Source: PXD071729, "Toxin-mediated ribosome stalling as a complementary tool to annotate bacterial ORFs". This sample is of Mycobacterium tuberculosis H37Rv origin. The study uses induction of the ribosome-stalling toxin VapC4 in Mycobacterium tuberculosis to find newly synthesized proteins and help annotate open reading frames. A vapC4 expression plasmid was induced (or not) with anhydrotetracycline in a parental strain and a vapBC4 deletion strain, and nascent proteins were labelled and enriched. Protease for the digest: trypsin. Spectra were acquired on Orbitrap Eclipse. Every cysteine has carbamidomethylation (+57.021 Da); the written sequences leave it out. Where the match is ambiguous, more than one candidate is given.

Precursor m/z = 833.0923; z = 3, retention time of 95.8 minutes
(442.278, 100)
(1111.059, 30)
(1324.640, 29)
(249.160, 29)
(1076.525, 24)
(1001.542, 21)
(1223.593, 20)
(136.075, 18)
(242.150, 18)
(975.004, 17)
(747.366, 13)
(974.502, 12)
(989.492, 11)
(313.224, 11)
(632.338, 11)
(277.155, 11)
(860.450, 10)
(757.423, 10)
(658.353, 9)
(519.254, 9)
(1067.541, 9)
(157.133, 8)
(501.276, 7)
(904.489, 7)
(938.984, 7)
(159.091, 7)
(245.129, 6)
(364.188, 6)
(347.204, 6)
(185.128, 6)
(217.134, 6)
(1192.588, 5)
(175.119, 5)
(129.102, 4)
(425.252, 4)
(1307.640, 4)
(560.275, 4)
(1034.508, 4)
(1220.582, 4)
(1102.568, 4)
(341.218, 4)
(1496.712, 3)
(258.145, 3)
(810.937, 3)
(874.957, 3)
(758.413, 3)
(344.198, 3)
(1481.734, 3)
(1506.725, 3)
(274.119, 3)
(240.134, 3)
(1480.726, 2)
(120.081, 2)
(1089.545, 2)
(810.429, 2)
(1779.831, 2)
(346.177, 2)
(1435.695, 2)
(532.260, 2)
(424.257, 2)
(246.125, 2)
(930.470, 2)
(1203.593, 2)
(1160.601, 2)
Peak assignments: y1 175.119; y4 442.278; y6 658.353; y7 757.423; y8 904.489; y9 1001.542; y9 2+ 501.276; y14 2+ 810.429; y15 2+ 874.957; y16 2+ 938.984; y17 2+ 974.502; y18 2+ 1067.541; y19 2+ 1111.059; y20 2+ 1192.588; b2 277.155; b3 364.188; b8 1034.508; b12 1496.712; y4-NH3 425.252; y16-NH3 2+ 930.470; b3-H2O 346.177; b4-H2O 532.260; a2 249.160; PF-CO internal 217.134; PF internal 245.129; SW-CO internal 246.125; SW internal 274.119; PFV internal 344.198; PYTTP internal 560.275; imm. F 120.081; imm. Y 136.075; imm. W 159.091; y14 2+ 13C 810.937; y17 2+ 13C 975.004
Match: LYSWAQERPYTTPFVTDPGLR (confidence 99%)
PTMs: none; Calculated mass: 2496.2438 Da; Precursor mass error: +4.5 ppm; Intensity explained: 62%; Precursor neutral mass: 2496.255 Da; Residues the ladder does not order: P9-T12, T16-D17, P18-L20
Probably mixed in: ALGVTFSEIDIGDTAR [z=2] - b2 185.128; b3 242.150; b4 341.218; y3 347.204; y5 519.254; y6 632.338; y7 747.366; y8 860.450; y9 989.492; y10 1076.525; y11 1223.593; y12 1324.640; y14 1480.726